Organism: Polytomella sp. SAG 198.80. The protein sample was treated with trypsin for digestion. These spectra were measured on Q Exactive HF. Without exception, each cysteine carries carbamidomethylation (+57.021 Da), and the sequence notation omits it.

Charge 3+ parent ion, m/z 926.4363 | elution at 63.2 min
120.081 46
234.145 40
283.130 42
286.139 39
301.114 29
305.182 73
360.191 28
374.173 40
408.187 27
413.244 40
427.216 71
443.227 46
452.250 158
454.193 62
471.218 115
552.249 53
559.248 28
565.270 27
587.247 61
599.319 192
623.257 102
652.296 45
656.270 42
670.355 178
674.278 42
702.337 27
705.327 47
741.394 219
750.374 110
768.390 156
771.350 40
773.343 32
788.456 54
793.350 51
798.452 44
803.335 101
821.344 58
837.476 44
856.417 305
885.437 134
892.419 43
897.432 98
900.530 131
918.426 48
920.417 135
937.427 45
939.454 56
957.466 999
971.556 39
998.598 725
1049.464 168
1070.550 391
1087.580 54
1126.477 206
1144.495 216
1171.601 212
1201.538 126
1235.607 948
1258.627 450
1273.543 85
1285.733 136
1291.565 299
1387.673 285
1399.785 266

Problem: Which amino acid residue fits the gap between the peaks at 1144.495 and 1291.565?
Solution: They sit 147.070 apart, and that matches phenylalanine (F) (residue mass 147.068).

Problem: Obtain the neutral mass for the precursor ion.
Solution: That works out to 2776.287 Da: (m/z − 1.00728) × 3.

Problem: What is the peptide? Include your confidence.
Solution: GLN[Deamidated]GQPTVECSFVESTLTDAAFFASK
Certainty: good, 95%

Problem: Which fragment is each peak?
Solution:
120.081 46 Imm-F
234.145 40 y2
283.130 42 ?
286.139 39 b3
301.114 29 internal-N[Deamidated]GQ
305.182 73 y3
360.191 28 ?
374.173 40 ?
408.187 27 ?
413.244 40 ?
427.216 71 internal-PTVE
443.227 46 a5
452.250 158 y4
454.193 62 b5-NH3
471.218 115 b5
552.249 53 ?
559.248 28 ?
565.270 27 ?
587.247 61 internal-PTVEC
599.319 192 y5
623.257 102 ?
652.296 45 b7-NH3
656.270 42 ?
670.355 178 y6
674.278 42 internal-PTVECS
702.337 27 ?
705.327 47 ?
741.394 219 y7
750.374 110 b8-H2O
768.390 156 b8
771.350 40 ?
773.343 32 ?
788.456 54 ?
793.350 51 ?
798.452 44 ?
803.335 101 ?
821.344 58 ?
837.476 44 ?
856.417 305 y8
885.437 134 ?
892.419 43 ?
897.432 98 b9
900.530 131 ?
918.426 48 ?
920.417 135 ?
937.427 45 ?
939.454 56 y9-H2O
957.466 999 y9
971.556 39 ?
998.598 725 ?
1049.464 168 ?
1070.550 391 y10
1087.580 54 ?
1126.477 206 b11-H2O
1144.495 216 b11
1171.601 212 y11
1201.538 126 ?
1235.607 948 ?
1258.627 450 y12
1273.543 85 b12-H2O
1285.733 136 ?
1291.565 299 b12
1387.673 285 y13
1399.785 266 ?

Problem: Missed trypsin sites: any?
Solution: No missed cleavages.

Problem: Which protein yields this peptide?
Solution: Malate dehydrogenase (PPAR00522_LOCUS17819, A0A6U0Y689, Polytomella parva), residues 264 to 289.